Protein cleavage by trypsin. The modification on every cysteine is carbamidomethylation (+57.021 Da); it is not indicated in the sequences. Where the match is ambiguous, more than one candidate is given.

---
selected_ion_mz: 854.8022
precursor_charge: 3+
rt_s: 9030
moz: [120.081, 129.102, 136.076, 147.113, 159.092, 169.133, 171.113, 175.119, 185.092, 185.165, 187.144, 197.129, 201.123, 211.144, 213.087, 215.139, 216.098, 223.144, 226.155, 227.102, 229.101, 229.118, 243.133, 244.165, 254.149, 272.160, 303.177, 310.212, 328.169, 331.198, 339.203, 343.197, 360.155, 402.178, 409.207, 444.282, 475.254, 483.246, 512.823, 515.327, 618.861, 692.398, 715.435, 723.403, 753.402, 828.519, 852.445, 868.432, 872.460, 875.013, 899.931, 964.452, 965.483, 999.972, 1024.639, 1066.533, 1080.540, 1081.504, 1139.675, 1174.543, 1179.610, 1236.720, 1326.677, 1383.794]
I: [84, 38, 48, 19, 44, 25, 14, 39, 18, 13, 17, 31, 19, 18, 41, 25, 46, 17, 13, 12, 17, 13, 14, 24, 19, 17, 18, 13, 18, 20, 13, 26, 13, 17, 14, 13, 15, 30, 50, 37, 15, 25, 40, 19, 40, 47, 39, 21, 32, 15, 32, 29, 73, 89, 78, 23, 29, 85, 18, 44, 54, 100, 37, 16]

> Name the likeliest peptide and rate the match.
PDKPATLEPMVFPDPVISIAVTPK (99%)

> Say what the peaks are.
[(147.113, "y1+"), (244.165, "y2+"), (444.282, "y4+"), (715.435, "y7+"), (828.519, "y8+"), (1024.639, "y10+"), (512.823, "y10++"), (1139.675, "y11+"), (1236.720, "y12+"), (618.861, "y12++"), (1383.794, "y13+"), (692.398, "y13++"), (213.087, "b2+"), (723.403, "b7+"), (852.445, "b8+"), (475.254, "b9++"), (1080.540, "b10+"), (1179.610, "b11+"), (1326.677, "b12+"), (129.102, "y1-H2O+"), (226.155, "y2-H2O+"), (185.092, "a2+"), (169.133, "PV-CO internal"), (171.113, "AV internal"), (187.144, "TL-CO internal"), (197.129, "PV internal"), (201.123, "IS internal"), (215.139, "TL internal"), (227.102, "EP internal"), (229.101, "PM internal"), (243.133, "LE internal"), (254.149, "SIA-H2O internal"), (272.160, "SIA internal"), (310.212, "PVI internal"), (328.169, "PMV internal"), (360.155, "FPD internal"), (409.207, "PDPV internal"), (120.081, "imm(F)")]

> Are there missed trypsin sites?
There are none.

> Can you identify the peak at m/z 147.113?
m/z 147.113 corresponds to y1+, i.e. the last residue (K), charge 1+.

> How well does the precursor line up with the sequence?
From the calculated m/z, 854.8011, an error of +1.3 ppm follows.

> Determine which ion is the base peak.
The ion at m/z 1236.720 is y12+, corresponding to the last 12 residues (PDPVISIAVTPK), charge 1+.